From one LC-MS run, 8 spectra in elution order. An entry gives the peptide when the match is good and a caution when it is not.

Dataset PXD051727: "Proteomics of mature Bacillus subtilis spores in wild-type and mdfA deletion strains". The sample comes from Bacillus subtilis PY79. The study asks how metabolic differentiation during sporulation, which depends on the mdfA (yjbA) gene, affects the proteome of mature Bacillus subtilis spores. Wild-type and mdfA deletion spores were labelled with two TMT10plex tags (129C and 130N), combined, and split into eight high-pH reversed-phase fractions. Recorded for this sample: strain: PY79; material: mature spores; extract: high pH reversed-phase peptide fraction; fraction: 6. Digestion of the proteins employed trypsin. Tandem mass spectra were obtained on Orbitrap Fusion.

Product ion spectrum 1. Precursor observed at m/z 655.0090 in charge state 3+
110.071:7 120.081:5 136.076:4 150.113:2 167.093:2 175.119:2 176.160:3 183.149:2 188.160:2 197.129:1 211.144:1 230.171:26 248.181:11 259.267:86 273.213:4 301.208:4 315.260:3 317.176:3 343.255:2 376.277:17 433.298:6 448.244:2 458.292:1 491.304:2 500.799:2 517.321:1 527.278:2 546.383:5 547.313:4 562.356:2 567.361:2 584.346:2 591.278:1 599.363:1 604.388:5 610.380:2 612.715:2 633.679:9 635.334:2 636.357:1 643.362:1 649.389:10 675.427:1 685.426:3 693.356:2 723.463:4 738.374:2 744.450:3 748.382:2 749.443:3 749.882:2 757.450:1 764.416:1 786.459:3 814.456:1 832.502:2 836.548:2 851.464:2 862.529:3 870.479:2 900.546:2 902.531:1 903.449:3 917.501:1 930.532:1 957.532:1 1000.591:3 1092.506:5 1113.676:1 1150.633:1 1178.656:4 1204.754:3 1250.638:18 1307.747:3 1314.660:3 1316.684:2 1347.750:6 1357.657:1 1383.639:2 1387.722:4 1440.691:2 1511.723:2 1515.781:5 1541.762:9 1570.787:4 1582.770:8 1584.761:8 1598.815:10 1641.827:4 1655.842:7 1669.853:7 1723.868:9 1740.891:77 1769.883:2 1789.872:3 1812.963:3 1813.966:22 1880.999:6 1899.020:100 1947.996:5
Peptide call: [TMT6plex]-AM[Oxidation]QAALQAFDSWK[TMT6plex], carrying a sodium ion in place of a proton (+21.982 Da) at an undetermined site
Chance of being right: 40%
Marked peaks: 230.171 [tag ion]; 1250.638 [b(10)-CH4SO+]; 376.277 [y(1)+]; 649.389 [y(3)+]; 1598.815 [y(12)-CH4SO+]; 633.679 [p-CH4SO+++]; 1515.781 [y(11)+]; 120.081 [imm(F)]; 273.213 [a(1)+]; 1387.722 [y(10)+]; 301.208 [b(1)+]; 749.882 [y(11)-NH3++]; 448.244 [b(2)+]; 562.356 [y(2)+]; 1316.684 [y(9)+]

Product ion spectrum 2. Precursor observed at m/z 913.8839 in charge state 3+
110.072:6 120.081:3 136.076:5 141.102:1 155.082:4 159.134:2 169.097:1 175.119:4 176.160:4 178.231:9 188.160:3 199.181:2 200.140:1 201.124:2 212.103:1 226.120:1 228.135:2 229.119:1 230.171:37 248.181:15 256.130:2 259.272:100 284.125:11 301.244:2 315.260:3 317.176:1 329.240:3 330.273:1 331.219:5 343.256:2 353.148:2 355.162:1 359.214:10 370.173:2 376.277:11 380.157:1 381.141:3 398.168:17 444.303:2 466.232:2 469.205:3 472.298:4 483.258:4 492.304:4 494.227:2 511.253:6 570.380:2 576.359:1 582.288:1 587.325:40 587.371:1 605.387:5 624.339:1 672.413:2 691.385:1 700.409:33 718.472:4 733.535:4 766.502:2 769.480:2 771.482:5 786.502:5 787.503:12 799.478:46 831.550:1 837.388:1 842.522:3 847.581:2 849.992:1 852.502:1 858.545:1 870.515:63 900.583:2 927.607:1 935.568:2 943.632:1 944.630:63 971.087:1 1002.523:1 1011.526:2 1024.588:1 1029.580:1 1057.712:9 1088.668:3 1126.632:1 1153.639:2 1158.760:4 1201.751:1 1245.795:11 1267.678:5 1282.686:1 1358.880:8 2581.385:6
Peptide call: [TMT6plex]-EIDLVAPGENILSTLPNK[TMT6plex]K[TMT6plex] at M+1
Chance of being right: 95%
Intensity explained: 63%
Marked peaks: 870.515 [b(6)+]; 944.630 [y(4)+]; 799.478 [b(5)+]; 587.325 [b(3)+]; 230.171 [tag ion]; 700.409 [b(4)+]; 398.168 [internal-PGEN]; 284.125 [internal-PGE]; 1245.795 [y(7)+]; 376.277 [y(1)+]; 359.214 [b(1)+]; 1057.712 [y(5)+]; 1358.880 [y(8)+]; 511.253 [internal-PGENI]; 771.482 [a(5)+]; 331.219 [a(1)+]; 1267.678 [b(10)+]; 1158.760 [y(6)+]; 733.535 [y(2)+]; 472.298 [b(2)+]; 155.082 [internal-PG]; 842.522 [a(6)+]; 847.581 [y(3)+]; 228.135 [internal-NI]; 1153.639 [b(9)+]; 444.303 [a(2)+]; 672.413 [a(4)+]; 201.124 [internal-LS]; 624.339 [internal-PGENIL]; 852.502 [b(6)-H2O+]; 927.607 [y(4)-NH3+]; 200.140 [internal-NI-CO]; 212.103 [internal-PN]; 169.097 [internal-AP]; 229.119 [internal-ID]; 226.120 [internal-APG]; 141.102 [internal-AP-CO]; 355.162 [internal-APGE]; 1024.588 [b(8)+]

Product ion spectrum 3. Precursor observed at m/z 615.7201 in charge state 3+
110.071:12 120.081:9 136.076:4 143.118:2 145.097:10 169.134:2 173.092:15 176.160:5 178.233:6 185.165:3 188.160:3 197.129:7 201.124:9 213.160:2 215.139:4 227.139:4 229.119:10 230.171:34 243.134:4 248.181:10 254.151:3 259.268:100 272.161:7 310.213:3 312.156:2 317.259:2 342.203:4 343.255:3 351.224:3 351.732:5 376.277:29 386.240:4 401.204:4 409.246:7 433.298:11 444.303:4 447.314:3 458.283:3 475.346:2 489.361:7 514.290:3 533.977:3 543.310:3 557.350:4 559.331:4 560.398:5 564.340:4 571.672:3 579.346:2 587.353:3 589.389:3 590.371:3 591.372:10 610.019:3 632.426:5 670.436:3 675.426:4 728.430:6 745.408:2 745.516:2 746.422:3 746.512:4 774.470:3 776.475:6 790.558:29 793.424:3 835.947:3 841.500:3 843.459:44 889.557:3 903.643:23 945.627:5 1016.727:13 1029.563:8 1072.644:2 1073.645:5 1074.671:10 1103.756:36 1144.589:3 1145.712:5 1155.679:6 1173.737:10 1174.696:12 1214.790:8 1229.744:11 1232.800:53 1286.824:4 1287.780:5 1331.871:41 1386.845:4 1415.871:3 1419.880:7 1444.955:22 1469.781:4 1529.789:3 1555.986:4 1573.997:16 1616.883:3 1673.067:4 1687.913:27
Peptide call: TAVELVESLLGK[TMT6plex]K[TMT6plex]
Chance of being right: 99%
Precursor mass error: -0.2 ppm; Intensity explained: 40%
Marked peaks: 1232.800 [y(7)+]; 1331.871 [y(8)+]; 1103.756 [y(6)+]; 230.171 [tag ion]; 376.277 [y(1)+]; 790.558 [y(3)+]; 903.643 [y(4)+]; 1444.955 [y(9)+]; 1573.997 [y(10)+]; 173.092 [b(2)+]; 1016.727 [y(5)+]; 145.097 [a(2)+]; 1214.790 [y(7)-H2O+]; 272.161 [b(3)+]; 342.203 [internal-VEL]; 1673.067 [y(11)+]; 1555.986 [y(10)-H2O+]; 401.204 [b(4)+]; 254.151 [b(3)-H2O+]; 514.290 [b(5)+]

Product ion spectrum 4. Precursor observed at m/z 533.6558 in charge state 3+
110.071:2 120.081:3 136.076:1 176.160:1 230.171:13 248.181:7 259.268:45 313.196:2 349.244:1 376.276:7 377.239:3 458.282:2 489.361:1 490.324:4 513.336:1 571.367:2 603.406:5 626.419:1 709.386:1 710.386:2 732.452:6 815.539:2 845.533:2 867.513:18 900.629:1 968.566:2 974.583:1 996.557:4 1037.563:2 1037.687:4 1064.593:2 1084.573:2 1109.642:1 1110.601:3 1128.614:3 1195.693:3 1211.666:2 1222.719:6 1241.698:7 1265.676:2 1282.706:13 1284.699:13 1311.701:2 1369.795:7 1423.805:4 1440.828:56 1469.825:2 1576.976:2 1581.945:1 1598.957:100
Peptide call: none found

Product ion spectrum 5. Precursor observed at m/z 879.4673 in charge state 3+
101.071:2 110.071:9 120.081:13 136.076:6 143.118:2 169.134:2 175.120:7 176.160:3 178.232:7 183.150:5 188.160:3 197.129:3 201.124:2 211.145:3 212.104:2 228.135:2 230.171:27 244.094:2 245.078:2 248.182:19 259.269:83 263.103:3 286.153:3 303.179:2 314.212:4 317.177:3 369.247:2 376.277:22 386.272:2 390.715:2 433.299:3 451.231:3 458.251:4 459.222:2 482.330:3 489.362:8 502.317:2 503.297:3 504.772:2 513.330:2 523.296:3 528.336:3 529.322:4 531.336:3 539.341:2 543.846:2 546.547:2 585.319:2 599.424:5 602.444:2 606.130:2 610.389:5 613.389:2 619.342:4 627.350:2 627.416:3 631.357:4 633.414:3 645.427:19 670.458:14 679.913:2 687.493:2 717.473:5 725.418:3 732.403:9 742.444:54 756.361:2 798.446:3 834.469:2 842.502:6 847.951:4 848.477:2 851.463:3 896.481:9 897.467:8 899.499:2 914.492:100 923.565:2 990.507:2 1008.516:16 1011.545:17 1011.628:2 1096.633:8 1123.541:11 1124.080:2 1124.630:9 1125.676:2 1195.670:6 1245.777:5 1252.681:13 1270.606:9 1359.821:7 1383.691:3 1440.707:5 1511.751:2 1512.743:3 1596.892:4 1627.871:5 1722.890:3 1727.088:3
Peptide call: [TMT6plex]-RIQN[Deamidated]GDPIAGLFDEFTQTVQR at M+1
Chance of being right: 90%
Intensity explained: 55%
Marked peaks: 914.492 [b(6)+]; 742.444 [b(4)+]; 230.171 [tag ion]; 1011.545 [b(7)+]; 1008.516 [y(8)+]; 1252.681 [b(10)+]; 120.081 [imm(F)]; 1123.541 [y(9)+]; 732.403 [y(6)+]; 1270.606 [y(10)+]; 896.481 [b(6)-H2O+]; 1124.630 [b(8)+]; 897.467 [b(6)-NH3+]; 1096.633 [a(8)+]; 175.120 [y(1)+]; 1195.670 [b(9)+]; 1627.871 [b(13)+]; 183.150 [internal-PI-CO]; 599.424 [a(3)+]; 1440.707 [y(12)+]; 610.389 [b(3)-NH3+]; 631.357 [y(5)+]; 314.212 [b(3)++]; 286.153 [y(2)-NH3+]; 1383.691 [y(11)+]; 503.297 [y(4)+]; 1512.743 [y(13)+ M+1]; 482.330 [b(2)-NH3+]; 725.418 [b(4)-NH3+]; 211.145 [internal-PI]; 627.416 [b(3)+]; 263.103 [internal-FD]; 101.071 [imm(Q)]; 228.135 [internal-VQ]; 386.272 [b(1)+]; 201.124 [internal-TV]; 990.507 [y(8)-H2O+]; 244.094 [internal-QN[Deamidated]]; 1511.751 [y(13)+]; 245.078 [internal-DE]; 303.179 [y(2)+]

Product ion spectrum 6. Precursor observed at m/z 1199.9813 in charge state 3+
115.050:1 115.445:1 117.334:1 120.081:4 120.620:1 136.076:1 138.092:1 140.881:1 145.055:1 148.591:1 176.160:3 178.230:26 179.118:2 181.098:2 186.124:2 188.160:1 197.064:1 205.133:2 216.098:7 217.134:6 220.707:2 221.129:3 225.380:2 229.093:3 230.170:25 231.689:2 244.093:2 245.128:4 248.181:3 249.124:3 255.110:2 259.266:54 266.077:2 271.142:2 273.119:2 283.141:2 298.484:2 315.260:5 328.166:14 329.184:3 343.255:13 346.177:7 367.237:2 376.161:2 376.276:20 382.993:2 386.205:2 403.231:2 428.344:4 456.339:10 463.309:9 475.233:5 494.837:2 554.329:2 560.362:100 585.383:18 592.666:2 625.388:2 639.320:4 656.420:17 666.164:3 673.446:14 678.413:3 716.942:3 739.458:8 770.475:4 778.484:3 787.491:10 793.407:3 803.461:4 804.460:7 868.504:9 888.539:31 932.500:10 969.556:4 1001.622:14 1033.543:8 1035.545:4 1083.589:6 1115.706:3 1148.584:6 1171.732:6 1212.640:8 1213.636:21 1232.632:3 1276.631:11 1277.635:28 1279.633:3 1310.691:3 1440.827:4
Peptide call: [TMT6plex]-IIEAM[Oxidation]ETNEPFTFGGNVLNTGLITNLPSK[TMT6plex] at M+3
Chance of being right: 70%
Close rivals: [TMT6plex]-IIEAM[Oxidation]ETN[Deamidated]EPFTFGGNVLNTGLITNLPSK[TMT6plex] at M+2 (confidence 25%)
Marked peaks (top candidate): 560.362 [y(3)+]; 888.539 [y(6)+]; 1277.635 [b(9)+ M+1]; 230.170 [tag ion]; 1213.636 [b(9)-CH4SO+ M+1]; 376.276 [y(1)+]; 585.383 [b(3)+]; 656.420 [b(4)+]; 673.446 [y(4)+]; 1001.622 [y(7)+]; 328.166 [internal-PFT-H2O]; 343.255 [b(1)+]; 1276.631 [b(9)+]; 456.339 [b(2)+]; 787.491 [y(5)+]; 932.500 [b(6)+]; 868.504 [b(6)-CH4SO+]; 463.309 [y(2)+]; 1033.543 [b(7)+]; 739.458 [b(5)-CH4SO+]; 1212.640 [b(9)-CH4SO+]; 804.460 [b(5)+ M+1]; 346.177 [internal-PFT]; 216.098 [internal-TN]; 1171.732 [y(9)+]; 1083.589 [b(8)-CH4SO+]; 217.134 [internal-PF-CO]; 315.260 [a(1)+]; 120.081 [imm(F)]; 245.128 [internal-PF]; 803.461 [b(5)+]; 428.344 [a(2)+]; 329.184 [internal-LNT]; 221.129 [internal-FT-CO]; 229.093 [internal-GGN]; 249.124 [internal-FT]; 376.161 [internal-FGGN]; 255.110 [internal-NTG-H2O]; 271.142 [internal-GNV]; 386.205 [internal-LNTG]; 244.093 [internal-NE]; 273.119 [internal-NTG]; 115.050 [internal-GG]

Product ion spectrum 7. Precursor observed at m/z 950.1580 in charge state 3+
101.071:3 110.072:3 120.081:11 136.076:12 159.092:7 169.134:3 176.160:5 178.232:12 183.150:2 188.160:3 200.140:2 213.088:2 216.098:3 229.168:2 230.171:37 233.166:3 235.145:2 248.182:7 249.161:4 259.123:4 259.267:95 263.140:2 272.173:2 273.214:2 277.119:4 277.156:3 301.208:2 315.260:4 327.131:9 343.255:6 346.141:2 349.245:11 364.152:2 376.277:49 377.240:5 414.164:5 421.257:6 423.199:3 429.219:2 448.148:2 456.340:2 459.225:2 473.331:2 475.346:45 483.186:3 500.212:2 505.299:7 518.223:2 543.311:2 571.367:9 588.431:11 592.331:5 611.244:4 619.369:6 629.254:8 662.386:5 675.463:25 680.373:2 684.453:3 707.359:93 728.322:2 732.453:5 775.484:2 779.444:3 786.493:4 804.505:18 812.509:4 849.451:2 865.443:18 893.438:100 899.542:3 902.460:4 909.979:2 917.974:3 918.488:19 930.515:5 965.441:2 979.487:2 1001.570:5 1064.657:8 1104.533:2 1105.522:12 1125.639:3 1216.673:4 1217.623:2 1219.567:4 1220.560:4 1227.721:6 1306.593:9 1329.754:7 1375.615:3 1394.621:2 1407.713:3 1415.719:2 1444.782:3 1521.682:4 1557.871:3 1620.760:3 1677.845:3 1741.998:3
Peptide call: [TMT6plex]-FQSDWPN[Deamidated]NSSQVYLFESLVK[TMT6plex] at M+1
Chance of being right: 90%
Intensity explained: 64%
Marked peaks: 893.438 [b(5)+]; 707.359 [b(4)+]; 376.277 [y(1)+]; 475.346 [y(2)+]; 230.171 [tag ion]; 675.463 [y(4)+]; 865.443 [a(5)+]; 804.505 [y(5)+]; 1105.522 [b(7)+]; 136.076 [imm(Y)]; 588.431 [y(3)+]; 120.081 [imm(F)]; 349.245 [a(1)+]; 327.131 [internal-PN[Deamidated]N]; 1306.593 [b(9)+]; 629.254 [internal-PN[Deamidated]NSSQ]; 1064.657 [y(7)+]; 159.092 [imm(W)]; 505.299 [b(2)+]; 1227.721 [y(8)+]; 592.331 [b(3)+]; 414.164 [internal-PN[Deamidated]NS]; 377.240 [b(1)+]; 786.493 [y(5)-H2O+]; 1220.560 [b(8)+ M+1]; 249.161 [internal-YL-CO]; 1521.682 [b(11)+]; 1219.567 [b(8)+]; 277.119 [internal-FE]; 1620.760 [b(12)+]; 216.098 [internal-QS]; 1375.615 [b(10)-H2O+]; 277.156 [internal-YL]; 101.071 [imm(Q)]; 346.141 [internal-FES-H2O]; 263.140 [internal-VY]; 213.088 [internal-PN[Deamidated]]; 235.145 [internal-VY-CO]; 364.152 [internal-FES]

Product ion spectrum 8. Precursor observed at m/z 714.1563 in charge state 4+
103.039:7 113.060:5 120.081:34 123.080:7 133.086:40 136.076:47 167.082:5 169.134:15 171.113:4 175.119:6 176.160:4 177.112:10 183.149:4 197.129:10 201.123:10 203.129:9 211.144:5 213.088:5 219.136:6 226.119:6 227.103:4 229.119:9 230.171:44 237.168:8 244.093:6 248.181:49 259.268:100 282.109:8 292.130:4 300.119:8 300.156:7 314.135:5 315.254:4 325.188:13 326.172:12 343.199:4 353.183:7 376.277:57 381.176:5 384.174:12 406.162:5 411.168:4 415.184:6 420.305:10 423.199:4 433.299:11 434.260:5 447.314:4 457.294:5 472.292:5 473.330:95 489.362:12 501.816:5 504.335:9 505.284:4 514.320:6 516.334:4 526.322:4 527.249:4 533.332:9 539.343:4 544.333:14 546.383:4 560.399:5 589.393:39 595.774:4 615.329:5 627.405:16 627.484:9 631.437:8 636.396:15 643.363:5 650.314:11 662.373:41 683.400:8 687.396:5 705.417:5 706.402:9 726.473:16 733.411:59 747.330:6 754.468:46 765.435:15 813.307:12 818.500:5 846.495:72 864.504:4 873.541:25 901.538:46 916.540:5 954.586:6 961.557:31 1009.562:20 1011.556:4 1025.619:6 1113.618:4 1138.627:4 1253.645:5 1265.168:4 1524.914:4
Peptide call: [TMT6plex]-FGVEALYQDALDILLPVEYPK[TMT6plex] at M+2
Chance of being right: 98%
Intensity explained: 42%
Marked peaks: 473.330 [y(2)+]; 846.495 [b(6)+]; 733.411 [b(5)+]; 376.277 [y(1)+]; 136.076 [imm(Y)]; 230.171 [tag ion]; 662.373 [b(4)+]; 120.081 [imm(F)]; 961.557 [y(6)+]; 1009.562 [b(7)+]; 636.396 [y(3)+]; 765.435 [y(4)+]; 326.172 [internal-PVE]; 533.332 [b(3)+]; 237.168 [y(2)++]; 300.156 [internal-VEA]; 415.184 [internal-DALD]; 818.500 [a(6)+]; 705.417 [a(5)+]; 434.260 [b(2)+]; 864.504 [y(5)+]